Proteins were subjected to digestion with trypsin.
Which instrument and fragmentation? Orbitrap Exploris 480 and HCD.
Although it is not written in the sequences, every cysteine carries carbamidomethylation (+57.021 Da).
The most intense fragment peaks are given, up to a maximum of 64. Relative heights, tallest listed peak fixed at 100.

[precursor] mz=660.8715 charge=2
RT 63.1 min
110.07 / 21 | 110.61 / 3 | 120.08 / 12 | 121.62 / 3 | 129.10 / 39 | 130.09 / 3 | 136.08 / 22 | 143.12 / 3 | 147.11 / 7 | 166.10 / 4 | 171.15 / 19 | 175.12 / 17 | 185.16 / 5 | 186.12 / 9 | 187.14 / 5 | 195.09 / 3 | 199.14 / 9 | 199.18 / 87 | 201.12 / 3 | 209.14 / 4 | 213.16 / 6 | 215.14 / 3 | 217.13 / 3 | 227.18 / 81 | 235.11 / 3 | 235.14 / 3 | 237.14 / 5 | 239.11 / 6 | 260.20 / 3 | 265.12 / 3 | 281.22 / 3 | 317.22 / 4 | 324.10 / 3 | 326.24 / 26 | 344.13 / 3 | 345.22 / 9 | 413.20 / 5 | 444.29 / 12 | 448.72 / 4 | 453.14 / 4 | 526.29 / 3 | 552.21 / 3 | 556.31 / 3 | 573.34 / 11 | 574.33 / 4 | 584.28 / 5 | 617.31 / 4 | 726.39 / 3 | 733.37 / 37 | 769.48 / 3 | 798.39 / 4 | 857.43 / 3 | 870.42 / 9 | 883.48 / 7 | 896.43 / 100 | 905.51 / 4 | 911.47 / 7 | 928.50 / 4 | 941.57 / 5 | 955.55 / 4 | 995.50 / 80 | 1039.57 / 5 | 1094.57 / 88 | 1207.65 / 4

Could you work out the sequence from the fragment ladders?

Precursor at m/z 660.8715 and 2+, hence neutral mass 1319.728 Da.

The y ladder begins at 19.018 (water plus a proton) and is read from the C-terminus:
y1 175.12: +156.10 = R
y3 345.22: +170.10 = maybe A + V, or G + L/I; order not shown
y4 444.29: +99.07 = V
y5 573.34: +129.05 = E
y6 733.37: +160.03 = C(+57.02)
y7 896.43: +163.06 = Y
y8 995.50: +99.07 = V
y9 1094.57: +99.07 = V
y10 1207.65: +113.08 = L/I
From the last y ion up to MH+: 113.09 = L/I

Beginning at a proton (1.007), read the b ions from the N-terminus:
b2 227.18: +226.17 = tentatively L/I + L/I
b3 326.24: +99.06 = V

Putting the steps together: LLVVYCEV[gap 170.10]R. This is not a full sequence. L stands for leucine or isoleucine, which have the same mass.

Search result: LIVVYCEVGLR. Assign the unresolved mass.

170.10 Da is GL, whose residues add up to 170.106.
The whole peptide comes to 1319.727 Da, against 1319.728 measured.

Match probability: 0.99
Ions assigned: [(136.08, "imm Y"), (171.15, "int. VV-CO"), (175.12, "y1"), (185.16, "int. IV-CO"), (199.14, "int. VV"), (199.18, "a2"), (213.16, "int. IV"), (227.18, "b2"), (324.10, "int. YC"), (326.24, "b3"), (345.22, "y3"), (444.29, "y4"), (448.72, "y7 2+"), (453.14, "int. YCE"), (552.21, "int. VYCE"), (556.31, "y5-NH3"), (573.34, "y5"), (733.37, "y6"), (896.43, "y7"), (995.50, "y8"), (1094.57, "y9"), (1207.65, "y10")]
Likely interfering peptide: WRPGAETLKPSLDLVGKL (3+), giving y2 260.20, y3 317.22, b7 798.39, b8 911.47, y9 941.57, b9 1039.57